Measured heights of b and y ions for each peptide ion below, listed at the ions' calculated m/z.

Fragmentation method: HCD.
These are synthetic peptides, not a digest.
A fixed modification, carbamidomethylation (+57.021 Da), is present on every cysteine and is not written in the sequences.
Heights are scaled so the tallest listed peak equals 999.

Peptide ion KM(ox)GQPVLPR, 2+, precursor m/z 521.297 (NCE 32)
913.49 ... 260 "y8"
770.42 ... 30 "b7"
766.46 ... 769 "y7"
709.44 ... 90 "y6"
657.34 ... 20 "b6"
581.38 ... 999 "y5"
484.32 ... 30 "y4"
461.22 ... 40 "b4"
457.25 ... 10 "y8 2+"
385.26 ... 80 "y3"
333.16 ... 10 "b3"
291.19 ... 10 "y5 2+"
276.14 ... 70 "b2"
272.17 ... 160 "y2"
175.12 ... 100 "y1"

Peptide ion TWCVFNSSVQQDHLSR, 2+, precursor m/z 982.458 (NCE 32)
1676.78 ... 260 "y14"
1516.75 ... 370 "y13"
1417.68 ... 999 "y12"
1270.61 ... 639 "y11"
1156.57 ... 509 "y10"
1069.54 ... 380 "y9"
982.51 ... 849 "y8"
895.38 ... 40 "b7"
883.44 ... 350 "y7"
838.89 ... 130 "y14 2+"
755.38 ... 160 "y6"
709.34 ... 90 "y12 2+"
627.32 ... 170 "y5"
547.23 ... 70 "b4"
512.29 ... 649 "y4"
448.16 ... 380 "b3"
375.24 ... 110 "y3"
288.13 ... 490 "b2"
262.15 ... 140 "y2"
175.12 ... 70 "y1"

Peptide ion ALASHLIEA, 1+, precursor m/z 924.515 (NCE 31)
835.47 ... 180 "b8"
706.42 ... 390 "b7"
669.36 ... 60 "y6"
593.34 ... 999 "b6"
582.32 ... 130 "y5"
480.26 ... 509 "b5"
185.13 ... 30 "b2"

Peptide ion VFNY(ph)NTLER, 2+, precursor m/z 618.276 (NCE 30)
1136.48 ... 140 "y8"
989.41 ... 999 "y7"
875.37 ... 330 "y6"
632.34 ... 210 "y5"
604.22 ... 30 "b4"
568.74 ... 340 "y8 2+"
518.29 ... 100 "y4"
495.21 ... 120 "y7 2+"
417.25 ... 100 "y3"
361.19 ... 30 "b3"
304.16 ... 110 "y2"
247.14 ... 170 "b2"
175.12 ... 160 "y1"

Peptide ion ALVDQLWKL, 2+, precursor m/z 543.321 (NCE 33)
1014.60 ... 60 "y8"
901.51 ... 999 "y7"
826.45 ... 50 "b7"
802.45 ... 759 "y6"
687.42 ... 200 "y5"
640.37 ... 90 "b6"
559.36 ... 140 "y4"
527.28 ... 90 "b5"
451.26 ... 20 "y7 2+"
446.28 ... 420 "y3"
399.22 ... 50 "b4"
284.20 ... 90 "b3"
260.20 ... 639 "y2"
185.13 ... 999 "b2"
132.10 ... 70 "y1"

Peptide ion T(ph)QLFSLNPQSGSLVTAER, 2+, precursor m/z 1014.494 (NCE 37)
1605.82 ... 190 "y15"
1458.75 ... 160 "y14"
1371.72 ... 130 "y13"
1258.64 ... 400 "y12"
1144.60 ... 999 "y11"
1047.54 ... 60 "y10"
919.48 ... 180 "y9"
832.45 ... 130 "y8"
775.43 ... 50 "y7"
688.40 ... 40 "y6"
575.31 ... 70 "y5"
572.80 ... 30 "y11 2+"
476.25 ... 140 "y4"
423.16 ... 40 "b3"
375.20 ... 60 "y3"
310.08 ... 50 "b2"
175.12 ... 140 "y1"